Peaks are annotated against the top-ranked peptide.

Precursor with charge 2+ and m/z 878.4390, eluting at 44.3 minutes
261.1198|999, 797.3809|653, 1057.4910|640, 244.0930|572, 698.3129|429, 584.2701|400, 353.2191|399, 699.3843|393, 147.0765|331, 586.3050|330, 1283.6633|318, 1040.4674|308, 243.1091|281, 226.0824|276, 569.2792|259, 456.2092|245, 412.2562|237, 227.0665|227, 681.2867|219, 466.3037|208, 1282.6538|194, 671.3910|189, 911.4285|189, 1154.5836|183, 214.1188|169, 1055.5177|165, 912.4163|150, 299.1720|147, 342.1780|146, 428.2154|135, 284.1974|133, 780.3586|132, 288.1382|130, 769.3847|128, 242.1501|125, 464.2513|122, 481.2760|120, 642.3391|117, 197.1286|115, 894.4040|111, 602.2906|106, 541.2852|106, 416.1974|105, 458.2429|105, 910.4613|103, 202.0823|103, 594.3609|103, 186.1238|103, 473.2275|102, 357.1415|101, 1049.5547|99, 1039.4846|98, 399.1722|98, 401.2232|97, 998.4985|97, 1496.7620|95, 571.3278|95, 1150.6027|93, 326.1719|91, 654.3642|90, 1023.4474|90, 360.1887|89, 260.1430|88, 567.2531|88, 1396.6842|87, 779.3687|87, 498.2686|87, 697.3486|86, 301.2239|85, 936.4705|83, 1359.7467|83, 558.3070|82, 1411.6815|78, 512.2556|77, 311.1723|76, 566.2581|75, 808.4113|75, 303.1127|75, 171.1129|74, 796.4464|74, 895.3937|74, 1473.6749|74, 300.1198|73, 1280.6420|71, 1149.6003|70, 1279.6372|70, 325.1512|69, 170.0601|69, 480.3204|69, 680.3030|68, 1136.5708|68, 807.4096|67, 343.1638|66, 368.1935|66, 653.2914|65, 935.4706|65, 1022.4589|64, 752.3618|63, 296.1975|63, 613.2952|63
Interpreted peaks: [(147.0765, "y1"), (261.1198, "y2"), (360.1887, "y3"), (602.2906, "y5"), (1057.4910, "y10"), (171.1129, "b2"), (284.1974, "b3"), (412.2562, "b4"), (586.3050, "b5"), (699.3843, "b6"), (796.4464, "b7"), (998.4985, "b9"), (1055.5177, "b10"), (1154.5836, "b11"), (1282.6538, "b12"), (1396.6842, "b13"), (243.1091, "y2-H2O"), (244.0930, "y2-NH3"), (342.1780, "y3-H2O"), (343.1638, "y3-NH3"), (1039.4846, "y10-H2O"), (1040.4674, "y10-NH3"), (569.2792, "b5-NH3"), (1136.5708, "b11-H2O"), (558.3070, "a5"), (671.3910, "a6"), (299.1720, "internal GLQ"), (300.1198, "internal PSD"), (357.1415, "internal PSDG"), (416.1974, "internal LQC[+71.0371]"), (456.2092, "internal PSDGV"), (584.2701, "internal PSDGVQ")]
First choice: LGLQC[+71.0371]LPSDGVQNVNQ
Estimated confidence: strong
Monoisotopic mass: 1754.8621 Da
Error: +0.7 ppm
Bond coverage: 13 of 15
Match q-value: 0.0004
Protein: Reduced folate transporter (SLC19A1, P41440)
Position in protein: 576-591
Organism: Homo sapiens
Residues the ladder does not order: L1-G2, S8-D9

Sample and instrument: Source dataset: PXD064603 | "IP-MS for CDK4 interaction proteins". The sample derives from Homo sapiens. Recorded for this sample: strain: HEK-293T; material: cells; genotype: Flag empty vector; treatment: anti-Flag immunoprecipitation; time: 48 h after transfection; extract: Flag M2-agarose pull-down, SDS-PAGE. Proteolytic enzyme: trypsin. Setup: Orbitrap Fusion Lumos, HCD.